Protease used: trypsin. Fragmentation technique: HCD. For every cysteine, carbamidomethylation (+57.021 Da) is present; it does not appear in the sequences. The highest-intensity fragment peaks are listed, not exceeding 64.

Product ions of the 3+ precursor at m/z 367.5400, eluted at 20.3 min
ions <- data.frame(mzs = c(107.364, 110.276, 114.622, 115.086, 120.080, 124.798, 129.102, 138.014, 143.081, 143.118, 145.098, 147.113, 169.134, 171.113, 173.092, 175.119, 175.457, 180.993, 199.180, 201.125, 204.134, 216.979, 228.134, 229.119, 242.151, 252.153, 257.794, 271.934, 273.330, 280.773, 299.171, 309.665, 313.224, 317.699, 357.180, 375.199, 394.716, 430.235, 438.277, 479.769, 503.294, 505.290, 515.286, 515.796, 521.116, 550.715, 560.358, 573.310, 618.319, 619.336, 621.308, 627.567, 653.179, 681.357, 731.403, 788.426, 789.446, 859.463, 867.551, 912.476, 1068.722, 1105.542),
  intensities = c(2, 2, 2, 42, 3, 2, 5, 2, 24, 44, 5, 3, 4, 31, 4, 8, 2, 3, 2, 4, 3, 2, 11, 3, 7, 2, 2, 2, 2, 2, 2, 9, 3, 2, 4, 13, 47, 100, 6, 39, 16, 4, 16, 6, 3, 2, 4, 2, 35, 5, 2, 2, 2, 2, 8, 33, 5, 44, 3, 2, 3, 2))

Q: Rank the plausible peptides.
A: AAVAGLDKAER 0.99

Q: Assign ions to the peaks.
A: 430.235 (y8++), 394.716 (y7++), 859.463 (y8+), 143.118 (int AV-CO), 115.086 (a2+), 479.769 (y9++), 618.319 (y5+), 788.426 (y7+), 171.113 (int AV), 143.081 (b2+), 503.294 (y4+), 515.286 (y10++), 375.199 (y3+), 228.134 (int VAG), 309.665 (y5++), 175.119 (y1+), 731.403 (y6+), 242.151 (b3+), 201.125 (int LD-CO), 229.119 (int LD), 299.171 (int AVAG), 252.153 (y4++)

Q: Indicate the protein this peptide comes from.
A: Trifunctional purine biosynthetic protein adenosine-3 (GART, P22102), residues 845 to 855.

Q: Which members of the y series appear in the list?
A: y1, y3, y4, y5, y6, y7, y8, y9 and y10.